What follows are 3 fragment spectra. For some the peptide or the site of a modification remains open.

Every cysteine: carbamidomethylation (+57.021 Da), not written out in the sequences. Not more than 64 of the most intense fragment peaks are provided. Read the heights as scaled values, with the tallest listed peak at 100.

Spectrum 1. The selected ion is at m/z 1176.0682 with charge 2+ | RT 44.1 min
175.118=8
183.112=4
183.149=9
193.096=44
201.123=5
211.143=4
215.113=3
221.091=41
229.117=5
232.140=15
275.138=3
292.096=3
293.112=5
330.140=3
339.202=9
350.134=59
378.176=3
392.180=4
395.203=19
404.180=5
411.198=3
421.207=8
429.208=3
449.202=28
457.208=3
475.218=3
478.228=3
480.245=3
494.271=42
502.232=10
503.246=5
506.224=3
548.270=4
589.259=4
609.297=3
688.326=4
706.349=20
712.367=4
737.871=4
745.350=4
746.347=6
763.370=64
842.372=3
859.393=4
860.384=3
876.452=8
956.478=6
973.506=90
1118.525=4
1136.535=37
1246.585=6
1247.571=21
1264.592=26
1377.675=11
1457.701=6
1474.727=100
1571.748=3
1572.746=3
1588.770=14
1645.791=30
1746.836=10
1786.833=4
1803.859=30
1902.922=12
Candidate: GYEVVGTGNPIQM[Dioxidation]PIGPDVYGR (confidence 0.90)
Peak assignments: {"y1": 175.118, "internal PI-CO": 183.149, "a2": 193.096, "internal EV-CO": 201.123, "internal PI": 211.143, "y2-NH3": 215.113, "b2": 221.091, "internal EV": 229.117, "y2": 232.140, "internal QM[Dioxidation]": 292.096, "internal YE": 293.112, "internal GTGN": 330.140, "internal PIQ": 339.202, "b3": 350.134, "y3-NH3": 378.176, "internal YEV": 392.180, "y3": 395.203, "a4": 421.207, "b4": 449.202, "internal PDVY": 475.218, "internal PIGPD": 480.245, "y4": 494.271, "internal PIQM[Dioxidation]": 502.232, "b5": 548.270, "y5": 609.297, "b7-H2O": 688.326, "internal PIQM[Dioxidation]PI": 712.367, "y13^2": 737.871, "b8-H2O": 745.350, "y7-NH3": 746.347, "b9-H2O": 859.393, "b9-NH3": 860.384, "y8": 876.452, "y9-NH3": 956.478, "y9": 973.506, "y10-H2O": 1118.525, "y10": 1136.535, "y11-H2O": 1246.585, "y11-NH3": 1247.571, "y11": 1264.592, "y12": 1377.675, "y13": 1474.727, "b15-NH3": 1571.748, "b15-NH3+i": 1572.746, "b15": 1588.770, "b16": 1645.791, "y16": 1746.836, "y17-NH3": 1786.833, "y17": 1803.859, "y18": 1902.922}

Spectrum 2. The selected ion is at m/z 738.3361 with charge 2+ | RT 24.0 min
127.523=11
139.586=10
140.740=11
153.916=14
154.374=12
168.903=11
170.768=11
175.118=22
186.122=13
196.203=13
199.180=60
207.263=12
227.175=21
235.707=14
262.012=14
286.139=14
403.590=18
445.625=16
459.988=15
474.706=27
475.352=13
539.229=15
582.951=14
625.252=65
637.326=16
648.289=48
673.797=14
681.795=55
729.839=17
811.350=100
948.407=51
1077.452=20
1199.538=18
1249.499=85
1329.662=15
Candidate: ILGDEHYNCAQR (confidence 0.99)
Peak assignments: {"y1": 175.118, "a2": 199.180, "b2": 227.175, "internal LGD": 286.139, "y7^2": 474.706, "y8^2": 539.229, "y10^2": 625.252, "y5": 648.289, "y11^2": 681.795, "y6": 811.350, "y7": 948.407, "y8": 1077.452, "y10": 1249.499}

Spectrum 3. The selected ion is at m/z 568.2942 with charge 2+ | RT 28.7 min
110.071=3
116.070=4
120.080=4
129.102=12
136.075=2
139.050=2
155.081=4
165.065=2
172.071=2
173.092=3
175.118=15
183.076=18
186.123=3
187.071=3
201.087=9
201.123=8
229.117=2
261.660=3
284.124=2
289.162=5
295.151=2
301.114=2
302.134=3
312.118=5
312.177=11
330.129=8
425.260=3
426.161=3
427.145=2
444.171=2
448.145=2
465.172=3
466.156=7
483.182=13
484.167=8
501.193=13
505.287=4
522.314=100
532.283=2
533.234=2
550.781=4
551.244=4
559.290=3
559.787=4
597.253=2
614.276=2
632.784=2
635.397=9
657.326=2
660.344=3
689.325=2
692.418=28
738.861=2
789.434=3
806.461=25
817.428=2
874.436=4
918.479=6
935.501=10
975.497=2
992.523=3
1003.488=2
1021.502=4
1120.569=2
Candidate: [Acetyl]-TGENGLPIHR (confidence 0.80)
Peak assignments: {"imm(H)": 110.071, "a1": 116.070, "internal NG": 172.071, "a2": 173.092, "y1": 175.118, "b2-H2O": 183.076, "internal GE": 187.071, "b2": 201.087, "y2-NH3": 295.151, "internal GEN": 301.114, "a3": 302.134, "b3-H2O": 312.118, "y2": 312.177, "b3": 330.129, "y3": 425.260, "b4-H2O": 426.161, "b4-NH3": 427.145, "b4": 444.171, "b5-H2O": 483.182, "b5-NH3": 484.167, "b5": 501.193, "y4-NH3": 505.287, "y4": 522.314, "parent-H2O^2": 559.290, "parent-NH3^2": 559.787, "b6-NH3": 597.253, "b6": 614.276, "y5": 635.397, "y6": 692.418, "y7-NH3": 789.434, "y7": 806.461, "y8-NH3": 918.479, "y8": 935.501, "y9-NH3": 975.497, "y9": 992.523}

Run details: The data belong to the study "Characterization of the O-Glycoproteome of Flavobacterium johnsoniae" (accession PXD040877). The material is from Flavobacterium johnsoniae UW101. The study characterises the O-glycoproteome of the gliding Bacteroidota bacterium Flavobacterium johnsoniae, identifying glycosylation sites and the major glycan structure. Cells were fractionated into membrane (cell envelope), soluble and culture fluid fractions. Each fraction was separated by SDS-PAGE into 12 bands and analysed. Recorded for this sample: strain: UW101; extract: SDS-PAGE gel bands, trypsin digest. Proteins were digested with trypsin. The measurements were made on Orbitrap Fusion Lumos.